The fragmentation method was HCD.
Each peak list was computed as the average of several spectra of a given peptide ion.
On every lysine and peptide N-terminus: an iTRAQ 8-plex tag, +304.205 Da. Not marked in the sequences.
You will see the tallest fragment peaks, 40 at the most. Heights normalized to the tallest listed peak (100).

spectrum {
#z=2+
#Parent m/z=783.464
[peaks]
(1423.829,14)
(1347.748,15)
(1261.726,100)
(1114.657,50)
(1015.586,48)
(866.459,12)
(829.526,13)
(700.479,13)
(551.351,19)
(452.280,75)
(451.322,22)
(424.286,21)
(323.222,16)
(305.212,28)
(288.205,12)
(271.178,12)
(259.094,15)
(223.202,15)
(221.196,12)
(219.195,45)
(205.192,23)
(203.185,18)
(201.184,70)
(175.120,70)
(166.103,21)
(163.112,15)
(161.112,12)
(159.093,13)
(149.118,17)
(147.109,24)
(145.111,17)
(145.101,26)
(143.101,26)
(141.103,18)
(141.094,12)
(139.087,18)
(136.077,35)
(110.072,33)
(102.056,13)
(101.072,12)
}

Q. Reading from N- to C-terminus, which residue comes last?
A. Arginine, written R.

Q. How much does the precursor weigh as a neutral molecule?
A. In daltons, 1564.913, from (m/z − 1.00728) × 2.

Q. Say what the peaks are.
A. 175.120 (y1 +R); 288.205 (y2 +L); 700.479 (y6); 829.526 (y7 +E); 1015.586 (y9 +GE); 1114.657 (y10 +V); 452.280 (b1 +F); 551.351 (b2 +V); 866.459 (b5 +GEE); 271.178 (y2-NH3); 424.286 (a1); 102.056 (imm. E); 305.212 (tag ion)

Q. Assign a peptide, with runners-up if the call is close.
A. FVGEEVTLVLR (99%)

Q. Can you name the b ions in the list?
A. b1, b2 and b5.

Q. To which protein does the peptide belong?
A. Ribosome maturation factor RimP (rimP, P0A8A8), residues 94 to 104.

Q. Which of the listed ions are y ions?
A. y1, y2, y6, y7, y9 and y10.

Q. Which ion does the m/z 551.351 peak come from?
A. At m/z 551.351: b2, corresponding to the first 2 residues (FV), charge 1+.